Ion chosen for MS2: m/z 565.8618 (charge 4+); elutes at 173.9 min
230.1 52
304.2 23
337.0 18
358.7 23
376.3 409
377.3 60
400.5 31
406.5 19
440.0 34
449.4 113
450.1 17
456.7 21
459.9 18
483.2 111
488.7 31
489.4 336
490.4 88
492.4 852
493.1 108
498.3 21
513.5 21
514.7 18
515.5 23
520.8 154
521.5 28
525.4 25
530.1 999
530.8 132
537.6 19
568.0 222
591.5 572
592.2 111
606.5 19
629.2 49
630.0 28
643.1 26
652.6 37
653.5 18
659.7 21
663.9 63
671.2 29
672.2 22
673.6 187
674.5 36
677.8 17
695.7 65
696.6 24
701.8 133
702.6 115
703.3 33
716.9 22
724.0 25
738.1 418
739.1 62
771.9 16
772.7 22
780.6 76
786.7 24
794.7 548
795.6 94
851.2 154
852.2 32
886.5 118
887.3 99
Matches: {"(+229.16)-K(+229.16)K(+229.16)EEEE(+14.02)LIALK(+229.16)": 0.25, "(+229.16)-K(+229.16)K(+229.16)EEE(+14.02)ELIALK(+229.16)": 0.25, "(+229.16)-K(+229.16)K(+229.16)EE(+14.02)EELIALK(+229.16)": 0.25, "(+229.16)-K(+229.16)K(+229.16)E(+14.02)EEELIALK(+229.16)": 0.10}
Peak identities (top candidate): 376.3: y1, 377.3: y1 iso1, 489.4: y2, 490.4: y2 iso1, 492.4: b6^3, 520.8: y7-18^2, 530.1: y7^2, 568.0: b8^3, 591.5: b9^3, 673.6: y4, 674.5: y4 iso1, 738.1: b6^2, 786.7: y5, 794.7: b7^2, 851.2: b8^2, 886.5: b9^2

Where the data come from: Sample species: Mus musculus. Recorded for this sample: strain: C57BL/6 background; material: tibialis anterior muscle; health: mixed: healthy and Duchenne muscular dystrophy models; time: 16 weeks of age; multiplexed genotypes: wild type, mdx, mdx52 (3 mice each). The digestion used trypsin. Data were collected with CID fragmentation on Q Exactive. Fragment masses are of low resolution, good to about 0.5 m/z.